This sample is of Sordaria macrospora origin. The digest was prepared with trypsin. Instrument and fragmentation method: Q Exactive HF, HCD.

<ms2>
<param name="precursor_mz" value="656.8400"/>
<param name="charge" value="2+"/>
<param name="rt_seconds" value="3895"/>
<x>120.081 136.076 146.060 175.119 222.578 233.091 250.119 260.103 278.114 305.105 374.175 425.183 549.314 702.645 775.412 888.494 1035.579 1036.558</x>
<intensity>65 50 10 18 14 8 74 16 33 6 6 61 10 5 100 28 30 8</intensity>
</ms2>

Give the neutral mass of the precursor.
That works out to 1311.665 Da: (m/z − 1.00728) × 2.

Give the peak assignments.
y1 +R 175.119
y4 +FLN 549.314
y6 +PE 775.412
y7 +L 888.494
b2 +NY 278.114
b3 +F 425.183
b2-18 260.103
a2 250.119
int PEF 374.175
imm F 120.081
imm Y 136.076

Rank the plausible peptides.
NYFLPEFLNR
Posterior probability: 99%